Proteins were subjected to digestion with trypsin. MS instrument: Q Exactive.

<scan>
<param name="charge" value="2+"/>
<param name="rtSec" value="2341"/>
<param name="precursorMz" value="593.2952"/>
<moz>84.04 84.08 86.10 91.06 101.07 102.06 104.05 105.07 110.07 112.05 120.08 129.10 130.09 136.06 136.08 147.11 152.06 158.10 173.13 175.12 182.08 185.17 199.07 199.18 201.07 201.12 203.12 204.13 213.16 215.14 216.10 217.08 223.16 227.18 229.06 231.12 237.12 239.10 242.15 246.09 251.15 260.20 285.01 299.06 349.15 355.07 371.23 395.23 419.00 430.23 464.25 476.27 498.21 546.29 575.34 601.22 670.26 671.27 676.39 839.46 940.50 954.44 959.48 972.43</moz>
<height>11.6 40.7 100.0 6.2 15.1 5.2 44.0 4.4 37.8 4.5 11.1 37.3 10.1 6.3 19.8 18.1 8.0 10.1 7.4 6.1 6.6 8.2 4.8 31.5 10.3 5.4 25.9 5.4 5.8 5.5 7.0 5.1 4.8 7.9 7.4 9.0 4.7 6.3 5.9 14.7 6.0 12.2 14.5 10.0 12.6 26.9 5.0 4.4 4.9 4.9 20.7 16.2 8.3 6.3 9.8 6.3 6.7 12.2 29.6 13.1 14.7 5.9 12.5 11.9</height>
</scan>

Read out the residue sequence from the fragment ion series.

Precursor at m/z 593.2952 and 2+, hence neutral mass 1184.576 Da.

The y ladder begins at 19.018 (water plus a proton) and is read from the C-terminus:
y1 147.11: +128.09 = K
y2 260.20: +113.09 = L/I
y4 476.27: +216.07 = a gap that may be D + T, or E + S (this step gives no order)
y5 575.34: +99.07 = V
y6 676.39: +101.05 = T
y7 839.46: +163.07 = Y
y8 940.50: +101.04 = T
Step from the last y ion to MH+: 245.08 = a gap that may be M + N (this step gives no order)

Putting the steps together: (245.08 Da)TYTV(216.07 Da)LK. This is not a full sequence. Any L could be I.

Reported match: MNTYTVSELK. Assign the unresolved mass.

The gap of 245.08 is MN, calculated 245.083.
The gap of 216.07 is SE, calculated 216.075.
The whole peptide comes to 1184.575 Da, against 1184.576 measured.

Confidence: confident, 99%
Labelled peaks:
147.11 y1+
260.20 y2+
476.27 y4+
575.34 y5+
676.39 y6+
839.46 y7+
940.50 y8+
246.09 b2+
129.10 y1-H2O+
130.09 y1-NH3+
371.23 y3-H2O+
229.06 b2-NH3+
84.04 immonium E-H2O
84.08 immonium K-NH3
86.10 immonium L/I
102.06 immonium E
104.05 immonium M
136.08 immonium Y